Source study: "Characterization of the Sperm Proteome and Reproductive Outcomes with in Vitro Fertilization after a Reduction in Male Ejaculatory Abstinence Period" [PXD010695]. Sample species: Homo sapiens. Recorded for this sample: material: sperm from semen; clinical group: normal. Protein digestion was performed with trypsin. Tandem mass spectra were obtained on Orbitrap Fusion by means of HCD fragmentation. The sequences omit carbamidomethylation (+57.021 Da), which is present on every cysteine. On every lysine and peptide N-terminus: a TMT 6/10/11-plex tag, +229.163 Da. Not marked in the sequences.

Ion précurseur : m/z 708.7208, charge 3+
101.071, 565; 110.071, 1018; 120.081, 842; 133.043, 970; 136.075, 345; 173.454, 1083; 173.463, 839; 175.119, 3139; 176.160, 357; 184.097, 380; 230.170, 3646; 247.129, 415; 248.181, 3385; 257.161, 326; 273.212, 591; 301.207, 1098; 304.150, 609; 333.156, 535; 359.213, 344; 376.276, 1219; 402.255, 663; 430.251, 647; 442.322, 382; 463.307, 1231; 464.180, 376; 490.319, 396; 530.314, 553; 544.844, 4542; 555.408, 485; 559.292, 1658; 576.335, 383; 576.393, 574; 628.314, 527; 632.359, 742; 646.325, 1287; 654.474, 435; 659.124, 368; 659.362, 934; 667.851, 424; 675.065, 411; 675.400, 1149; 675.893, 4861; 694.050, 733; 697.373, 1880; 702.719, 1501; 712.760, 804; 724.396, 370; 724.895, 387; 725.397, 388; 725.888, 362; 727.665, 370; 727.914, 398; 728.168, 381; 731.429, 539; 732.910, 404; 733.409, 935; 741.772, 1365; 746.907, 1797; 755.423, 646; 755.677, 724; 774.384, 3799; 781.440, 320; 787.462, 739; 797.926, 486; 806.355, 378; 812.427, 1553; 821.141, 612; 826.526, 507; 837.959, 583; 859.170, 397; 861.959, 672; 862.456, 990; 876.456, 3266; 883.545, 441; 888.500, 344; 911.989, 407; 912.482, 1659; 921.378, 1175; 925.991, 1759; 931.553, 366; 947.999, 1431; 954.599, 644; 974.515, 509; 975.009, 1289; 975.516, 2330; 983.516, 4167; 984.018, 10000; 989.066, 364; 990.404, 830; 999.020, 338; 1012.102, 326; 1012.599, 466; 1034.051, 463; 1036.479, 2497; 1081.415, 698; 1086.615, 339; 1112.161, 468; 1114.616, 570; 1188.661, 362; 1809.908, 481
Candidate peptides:
- ATQEDFDKVMQVVR (very strong)
Formula: C87[13C]8H156N22[15N]2O28S
Share of listed intensity explained: 46%
Cleavages seen: 12 of 13
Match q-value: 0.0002
Source protein: Engulfment and cell motility protein 3 (ELMO3, Q96BJ8)
Position in protein: 459-472
Protein's organism: Homo sapiens
Explained peaks:
101.071  immonium Q
120.081  immonium F
175.119  y1
230.170  tag ion
257.161  y2-NH3
273.212  a1
301.207  b1
402.255  b2
530.314  b3
544.844  y7++
632.359  y5
659.362  b4
675.893  y9++
697.373  b8++
702.719  parent-H2O+++
724.396  y10-H2O++
724.895  y10-NH3++
725.397  y10-NH3++ isotope
731.429  y6
733.409  y10++
746.907  b9++
774.384  b5
797.926  y11++
812.427  b10++
861.959  y12++
862.456  y12++ isotope
876.456  b11++
912.482  y13++
925.991  b12++
975.516  b13++
1036.479  b7